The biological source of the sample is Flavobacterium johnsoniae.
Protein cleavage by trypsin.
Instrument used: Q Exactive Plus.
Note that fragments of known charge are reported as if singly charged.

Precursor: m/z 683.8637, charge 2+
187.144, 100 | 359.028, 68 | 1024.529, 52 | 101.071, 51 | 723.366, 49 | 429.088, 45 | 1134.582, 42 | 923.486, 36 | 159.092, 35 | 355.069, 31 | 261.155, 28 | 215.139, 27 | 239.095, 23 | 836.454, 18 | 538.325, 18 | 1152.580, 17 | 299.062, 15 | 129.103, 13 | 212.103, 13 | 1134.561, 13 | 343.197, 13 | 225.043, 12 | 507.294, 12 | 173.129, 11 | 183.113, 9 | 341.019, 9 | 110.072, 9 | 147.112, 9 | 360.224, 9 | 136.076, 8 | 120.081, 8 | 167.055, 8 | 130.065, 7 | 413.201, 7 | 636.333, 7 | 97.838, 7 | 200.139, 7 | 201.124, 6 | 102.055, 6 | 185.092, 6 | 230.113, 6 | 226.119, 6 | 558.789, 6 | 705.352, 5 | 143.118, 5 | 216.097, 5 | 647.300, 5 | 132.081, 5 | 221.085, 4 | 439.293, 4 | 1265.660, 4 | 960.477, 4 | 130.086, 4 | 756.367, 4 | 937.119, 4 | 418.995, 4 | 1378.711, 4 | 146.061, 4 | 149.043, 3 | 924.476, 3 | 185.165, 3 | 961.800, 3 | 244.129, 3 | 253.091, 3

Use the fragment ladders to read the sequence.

For precursor m/z 683.8637 and charge 2+: neutral mass 1365.713 Da.

Beginning at water plus a proton (19.018), read the y ions from the C-terminus:
y1 147.112: +128.094 = K
y2 261.155: +114.043 = N
y3 360.224: +99.069 = V
y4 507.294: +147.070 = F
y5 636.333: +129.039 = E
y6 723.366: +87.033 = S
y7 836.454: +113.088 = L/I
y8 923.486: +87.032 = S
y9 1024.529: +101.043 = T
y10 1152.580: +128.051 = Q
y11 1265.660: +113.080 = L/I
Delta (MH+ - last y): 101.06 = T

b series from the N-terminal end, starting value H+ (1.007):
b2 215.139: +214.132 = a gap (could be L/I + T, in either order)
b3 343.197: +128.058 = Q

The peptide matched here is TLQTSLSEFVNK; its mass is calculated as 1365.714 Da. Telling L from I takes more than these masses.

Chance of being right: 99%
Explained peaks: 101.071 = imm. Q; 102.055 = imm. E; 120.081 = imm. F; 129.103 = y1-H2O; 130.086 = y1-NH3; 147.112 = y1; 173.129 = int. SL-CO; 183.113 = int. SL-H2O; 187.144 = a2; 201.124 = int. SL; 212.103 = int. QT-H2O; 215.139 = b2; 230.113 = int. QT; 244.129 = y2-NH3; 261.155 = y2; 343.197 = b3; 360.224 = y3; 507.294 = y4; 636.333 = y5; 705.352 = y6-H2O; 723.366 = y6; 836.454 = y7; 923.486 = y8; 1024.529 = y9; 1134.582 = y10-H2O; 1152.580 = y10; 1265.660 = y11